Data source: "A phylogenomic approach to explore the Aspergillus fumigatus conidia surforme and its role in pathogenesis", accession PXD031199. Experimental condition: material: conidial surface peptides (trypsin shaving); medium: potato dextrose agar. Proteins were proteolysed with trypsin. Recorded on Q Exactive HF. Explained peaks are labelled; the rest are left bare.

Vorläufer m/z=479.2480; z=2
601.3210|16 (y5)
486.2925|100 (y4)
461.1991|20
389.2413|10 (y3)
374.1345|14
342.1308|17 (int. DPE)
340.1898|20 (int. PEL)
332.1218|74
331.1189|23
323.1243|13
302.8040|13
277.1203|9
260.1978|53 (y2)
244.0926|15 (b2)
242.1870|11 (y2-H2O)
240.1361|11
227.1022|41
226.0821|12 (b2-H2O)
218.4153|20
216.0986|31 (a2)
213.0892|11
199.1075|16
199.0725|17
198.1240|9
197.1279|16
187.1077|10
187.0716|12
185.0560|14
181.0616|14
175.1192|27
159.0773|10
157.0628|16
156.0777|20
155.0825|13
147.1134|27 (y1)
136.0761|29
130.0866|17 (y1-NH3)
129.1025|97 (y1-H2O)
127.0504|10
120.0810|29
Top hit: NEIDPELK
Match probability: 99%
Modifications: none | Formula: C41H68N10O16 | Calculated monoisotopic mass: 956.4815 Da | Error: -0.0 ppm | Matched intensity: 45% | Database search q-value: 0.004 | Specificity: one end was not made by the enzyme | Order not shown by the fragments: N1-E2